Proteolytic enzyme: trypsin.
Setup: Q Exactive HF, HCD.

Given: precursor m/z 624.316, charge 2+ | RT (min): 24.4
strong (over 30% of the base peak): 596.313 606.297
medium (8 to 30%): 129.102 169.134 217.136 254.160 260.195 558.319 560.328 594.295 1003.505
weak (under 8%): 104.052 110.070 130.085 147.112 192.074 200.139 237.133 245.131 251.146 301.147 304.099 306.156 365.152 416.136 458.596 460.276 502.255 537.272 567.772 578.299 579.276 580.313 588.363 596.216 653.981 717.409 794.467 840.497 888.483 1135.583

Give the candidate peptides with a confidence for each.
LMDGNEKAELK
P(correct): 0.99

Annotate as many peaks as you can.
  217.14 a2+
  129.10 y1-H2O+
  1003.51 y9+
  260.20 y2+
  147.11 y1+
  502.26 y9++
  567.77 y10++
  888.48 y8+
  460.28 y4+
  245.13 b2+
  588.36 y5+
  130.09 y1-NH3+
  717.41 y6+
  416.14 int. DGNE
  104.05 imm. M

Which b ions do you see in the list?
b2.

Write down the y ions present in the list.
y1, y2, y4, y5, y6, y8, y9 and y10.

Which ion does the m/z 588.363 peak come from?
The ion at m/z 588.363 is y5+, corresponding to the last 5 residues (KAELK), charge 1+.

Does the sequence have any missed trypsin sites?
Missed cleavage count: 1; located after K7.